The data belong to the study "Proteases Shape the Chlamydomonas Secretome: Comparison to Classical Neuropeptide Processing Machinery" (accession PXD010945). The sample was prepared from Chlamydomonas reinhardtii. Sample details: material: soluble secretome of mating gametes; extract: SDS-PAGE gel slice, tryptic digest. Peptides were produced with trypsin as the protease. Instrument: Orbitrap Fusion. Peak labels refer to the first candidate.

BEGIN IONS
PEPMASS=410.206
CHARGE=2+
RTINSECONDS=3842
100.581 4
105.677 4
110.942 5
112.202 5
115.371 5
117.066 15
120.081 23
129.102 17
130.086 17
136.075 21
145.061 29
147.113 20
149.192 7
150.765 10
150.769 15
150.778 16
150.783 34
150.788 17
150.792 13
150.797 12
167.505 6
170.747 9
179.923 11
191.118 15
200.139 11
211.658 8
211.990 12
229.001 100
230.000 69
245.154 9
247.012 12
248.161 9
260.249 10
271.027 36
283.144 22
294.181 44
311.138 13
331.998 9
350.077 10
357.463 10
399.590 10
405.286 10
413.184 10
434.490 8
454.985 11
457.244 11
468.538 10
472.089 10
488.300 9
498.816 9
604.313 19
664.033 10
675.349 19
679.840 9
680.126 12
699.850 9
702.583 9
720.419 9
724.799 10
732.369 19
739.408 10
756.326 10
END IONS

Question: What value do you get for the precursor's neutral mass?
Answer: In daltons, 818.397, from (m/z − 1.00728) × 2.

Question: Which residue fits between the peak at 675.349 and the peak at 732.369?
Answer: The step is 57.020; glycine (G) has residue mass 57.021 and matches it.

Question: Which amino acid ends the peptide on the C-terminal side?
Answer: K (lysine).

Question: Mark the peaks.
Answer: a2 117.066, F immonium 120.081, y1-H2O 129.102, y1-NH3 130.086, Y immonium 136.075, b2 145.061, y1 147.113, y2 294.181, y3 457.244, y4 604.313, y5 675.349, y6 732.369

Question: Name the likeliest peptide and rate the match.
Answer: SGAFYFK (confident)

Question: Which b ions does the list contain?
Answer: b2.

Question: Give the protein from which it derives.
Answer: RING-type E3 ubiquitin transferase (CHLRE_09g398350v5, A0A2K3DD15), residues 716 to 722.